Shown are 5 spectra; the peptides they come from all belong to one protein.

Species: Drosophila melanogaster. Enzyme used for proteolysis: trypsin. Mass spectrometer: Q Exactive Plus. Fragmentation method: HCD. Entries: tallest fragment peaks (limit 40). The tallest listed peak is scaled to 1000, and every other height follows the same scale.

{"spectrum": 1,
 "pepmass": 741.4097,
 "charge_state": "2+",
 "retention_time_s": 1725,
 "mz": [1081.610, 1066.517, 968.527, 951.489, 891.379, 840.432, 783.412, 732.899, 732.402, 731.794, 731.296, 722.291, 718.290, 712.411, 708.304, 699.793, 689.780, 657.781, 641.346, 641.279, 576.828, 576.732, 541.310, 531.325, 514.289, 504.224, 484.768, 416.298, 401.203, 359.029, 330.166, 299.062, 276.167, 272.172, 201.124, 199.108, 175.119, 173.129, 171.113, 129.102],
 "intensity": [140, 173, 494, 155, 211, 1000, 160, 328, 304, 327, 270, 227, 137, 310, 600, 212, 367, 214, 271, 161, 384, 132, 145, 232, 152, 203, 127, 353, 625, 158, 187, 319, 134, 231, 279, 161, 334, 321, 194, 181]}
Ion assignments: 173.13 [a2+]; 175.12 [y1+]; 201.12 [b2+]; 330.17 [b3+]; 401.20 [b4+]; 416.30 [y3+]; 484.77 [y8++]; 514.29 [b5+]; 531.33 [y4+]; 541.31 [y9++]; 576.83 [y10++]; 641.35 [y11++]; 732.40 [parent-H2O++]; 732.90 [parent-NH3++]; 783.41 [y6+]; 840.43 [y7+]; 951.49 [b9+]; 968.53 [y8+]; 1066.52 [b10+]; 1081.61 [y9+]
Hits:
  SIEALKGHDDKIR 99%

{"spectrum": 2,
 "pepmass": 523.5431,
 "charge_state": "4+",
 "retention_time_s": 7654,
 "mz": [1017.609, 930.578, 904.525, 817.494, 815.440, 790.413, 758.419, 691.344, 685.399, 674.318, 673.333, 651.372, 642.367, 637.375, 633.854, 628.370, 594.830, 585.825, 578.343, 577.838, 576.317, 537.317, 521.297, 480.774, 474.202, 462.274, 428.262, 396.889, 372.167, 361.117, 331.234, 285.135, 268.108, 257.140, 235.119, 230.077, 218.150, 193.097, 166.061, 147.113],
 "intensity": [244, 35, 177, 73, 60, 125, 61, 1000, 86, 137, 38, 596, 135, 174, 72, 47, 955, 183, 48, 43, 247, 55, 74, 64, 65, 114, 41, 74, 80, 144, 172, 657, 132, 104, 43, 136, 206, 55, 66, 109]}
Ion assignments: 147.11 [y1+]; 218.15 [y2+]; 230.08 [internal-DN]; 235.12 [internal-PH]; 257.14 [a2+]; 285.14 [b2+]; 331.23 [y3+]; 361.12 [internal-DNM]; 372.17 [b3+]; 396.89 [b10+++]; 462.27 [y4+]; 474.20 [internal-DNML]; 480.77 [b8++]; 537.32 [b9++]; 576.32 [y5+]; 585.83 [b10-H2O++]; 594.83 [b10++]; 642.37 [b11-H2O++]; 651.37 [b11++]; 673.33 [y6-H2O+]; 674.32 [y6-NH3+]; 691.34 [y6+]; 758.42 [b13++]; 790.41 [y7+]; 815.44 [b14++]
Hits:
  FHSLKPHLLDIVDNMLAK 99%

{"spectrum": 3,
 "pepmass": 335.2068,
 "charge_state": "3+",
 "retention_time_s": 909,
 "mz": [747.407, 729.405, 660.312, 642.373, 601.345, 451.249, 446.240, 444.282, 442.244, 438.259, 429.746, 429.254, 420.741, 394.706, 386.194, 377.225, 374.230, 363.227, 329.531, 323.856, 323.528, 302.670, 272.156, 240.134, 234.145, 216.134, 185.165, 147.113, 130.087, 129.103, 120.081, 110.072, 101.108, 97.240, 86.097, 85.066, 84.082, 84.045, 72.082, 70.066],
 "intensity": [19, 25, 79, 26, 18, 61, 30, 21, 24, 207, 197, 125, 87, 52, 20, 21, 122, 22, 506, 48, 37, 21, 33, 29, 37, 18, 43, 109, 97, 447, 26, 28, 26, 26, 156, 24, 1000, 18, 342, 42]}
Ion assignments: 70.07 [imm. P]; 84.05 [imm. Q-NH3]; 84.08 [imm. K-NH3]; 86.10 [imm. L/I]; 101.11 [a1+]; 120.08 [imm. F]; 129.10 [y1-H2O+]; 130.09 [y1-NH3+]; 147.11 [y1+]; 216.13 [y2-H2O+]; 234.15 [y2+]; 240.13 [b2-NH3+]; 272.16 [b4-NH3++]; 329.53 [parent-NH3+++]; 374.23 [y6++]; 377.23 [b6-NH3++]; 420.74 [b7-NH3++]; 429.25 [b7++]; 429.75 [y7-NH3++]; 438.26 [y7++]; 444.28 [y4+]
Hits:
  KQFRPLSK 99%

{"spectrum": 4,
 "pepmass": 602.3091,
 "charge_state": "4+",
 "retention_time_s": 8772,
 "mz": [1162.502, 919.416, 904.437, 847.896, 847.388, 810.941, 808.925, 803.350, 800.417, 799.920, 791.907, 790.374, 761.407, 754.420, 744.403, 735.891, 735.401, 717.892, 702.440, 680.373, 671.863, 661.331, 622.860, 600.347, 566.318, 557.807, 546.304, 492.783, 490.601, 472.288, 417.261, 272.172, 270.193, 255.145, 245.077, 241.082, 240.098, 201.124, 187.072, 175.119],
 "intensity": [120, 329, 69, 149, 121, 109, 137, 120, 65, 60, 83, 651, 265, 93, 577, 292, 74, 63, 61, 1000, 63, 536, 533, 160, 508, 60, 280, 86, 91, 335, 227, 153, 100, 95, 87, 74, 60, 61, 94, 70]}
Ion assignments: 175.12 [y1+]; 201.12 [internal-SL]; 245.08 [internal-ED]; 255.15 [y2-NH3+]; 270.19 [b2+]; 272.17 [y2+]; 417.26 [b3+]; 472.29 [y4+]; 492.78 [y8++]; 546.30 [b4+]; 557.81 [y9-NH3++]; 566.32 [y9++]; 600.35 [y5+]; 622.86 [y10++]; 661.33 [b5+]; 671.86 [y11-NH3++]; 680.37 [y11++]; 735.40 [y12-H2O++]; 735.89 [y12-NH3++]; 744.40 [y12++]; 790.37 [b6+]; 799.92 [y13-H2O++]; 800.42 [y13-NH3++]; 808.93 [y13++]; 847.39 [b13++]; 847.90 [b13++ 13C]; 919.42 [b7+]; 1162.50 [b9+]
Hits:
  RLFEDEEQDLFRDLQSLPR 99%

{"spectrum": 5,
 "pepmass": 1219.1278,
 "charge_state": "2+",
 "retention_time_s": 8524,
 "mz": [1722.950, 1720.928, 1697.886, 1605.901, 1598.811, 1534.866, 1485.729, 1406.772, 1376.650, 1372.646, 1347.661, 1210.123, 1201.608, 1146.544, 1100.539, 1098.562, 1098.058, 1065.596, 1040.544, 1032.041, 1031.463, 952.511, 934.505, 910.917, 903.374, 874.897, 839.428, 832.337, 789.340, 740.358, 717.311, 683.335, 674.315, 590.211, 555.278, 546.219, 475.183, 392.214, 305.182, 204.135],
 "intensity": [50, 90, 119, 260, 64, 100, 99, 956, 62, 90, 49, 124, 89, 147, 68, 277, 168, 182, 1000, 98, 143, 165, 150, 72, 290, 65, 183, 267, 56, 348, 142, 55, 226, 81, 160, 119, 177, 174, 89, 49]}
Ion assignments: 204.14 [y2+]; 305.18 [y3+]; 392.21 [y4+]; 475.18 [internal-DPDF]; 546.22 [internal-PDFDA]; 555.28 [y5+]; 674.32 [internal-PDFDAK]; 683.34 [y6+]; 717.31 [b6+]; 740.36 [y7+]; 832.34 [b7+]; 839.43 [y8+]; 903.37 [b8+]; 934.51 [y17++]; 952.51 [y9+]; 1031.46 [b9+]; 1040.54 [y19++]; 1065.60 [y10+]; 1098.06 [y20++]; 1098.56 [y20++ 13C]; 1210.12 [parent-H2O++]; 1372.65 [b12+]; 1406.77 [y13+]; 1485.73 [b13+]; 1534.87 [y14+]; 1598.81 [b14+]; 1605.90 [y15+]; 1697.89 [b15+]; 1720.93 [y16+]
Hits:
  LEDPDFDAKPMILLVGQYSTGK 99%

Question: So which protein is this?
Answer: AT21416p (Past1, Q8T8W3).

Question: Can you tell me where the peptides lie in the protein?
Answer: LEDPDFDAKPMILLVGQYSTGK (53-74), KQFRPLSK (123-130), SIEALKGHDDKIR (206-218), RLFEDEEQDLFRDLQSLPR (272-290), FHSLKPHLLDIVDNMLAK (374-391).

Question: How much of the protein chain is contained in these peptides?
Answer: The sequence coverage is 80 of 540 residues, equal to 15%.